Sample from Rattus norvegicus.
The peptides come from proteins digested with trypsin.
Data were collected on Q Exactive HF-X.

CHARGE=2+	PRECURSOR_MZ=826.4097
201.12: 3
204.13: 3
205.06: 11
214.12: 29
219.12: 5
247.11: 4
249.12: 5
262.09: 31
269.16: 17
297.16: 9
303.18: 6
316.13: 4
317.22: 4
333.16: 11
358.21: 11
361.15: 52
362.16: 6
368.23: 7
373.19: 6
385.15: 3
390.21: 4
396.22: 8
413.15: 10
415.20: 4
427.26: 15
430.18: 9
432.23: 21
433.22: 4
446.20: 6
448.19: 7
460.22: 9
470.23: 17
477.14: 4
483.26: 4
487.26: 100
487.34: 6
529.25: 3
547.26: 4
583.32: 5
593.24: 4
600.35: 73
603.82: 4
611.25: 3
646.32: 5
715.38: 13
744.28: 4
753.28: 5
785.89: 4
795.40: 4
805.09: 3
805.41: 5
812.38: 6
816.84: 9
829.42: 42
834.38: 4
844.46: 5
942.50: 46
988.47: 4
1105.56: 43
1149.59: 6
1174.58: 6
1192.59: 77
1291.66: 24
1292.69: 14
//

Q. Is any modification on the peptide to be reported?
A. Yes, this peptide has oxidation on M4.

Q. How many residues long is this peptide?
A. A total of 15 residues.

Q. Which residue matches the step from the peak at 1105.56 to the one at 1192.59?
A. The distance between the peaks is 87.03, which fits the residue mass of serine (S), 87.03.

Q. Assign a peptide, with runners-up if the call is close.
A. VGGM(+15.99)VSYLNDLPSQR
Conf.: 99%
Other candidates: none

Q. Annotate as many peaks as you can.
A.
- y2, 303.18
- y3, 390.21
- y4, 487.26
- y5, 600.35
- y6, 715.38
- y7, 829.42
- y8, 942.50
- y9, 1105.56
- y10, 1192.59
- y11, 1291.66
- b3, 214.12
- b4, 361.15
- b5, 460.22
- b6, 547.26
- y3-NH3, 373.19
- y4-NH3, 470.23
- y5-NH3, 583.32
- y7-NH3, 812.38
- y10-H2O, 1174.58
- b6-CH4SO, 483.26
- b6-H2O, 529.25
- b7-CH4SO, 646.32
- b10-CH4SO, 988.47
- a4, 333.16
- a5, 432.23
- internal-M(+15.99)V, 247.11

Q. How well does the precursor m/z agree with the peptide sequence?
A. m/z (calc) = 826.4091; error = +0.8 ppm.

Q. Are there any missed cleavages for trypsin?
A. No.

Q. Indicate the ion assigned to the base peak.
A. Ion: y4. m/z: 487.26. Corresponds to the last 4 residues (PSQR), charge 1+.

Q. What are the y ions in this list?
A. y2, y3, y4, y5, y6, y7, y8, y9, y10 and y11.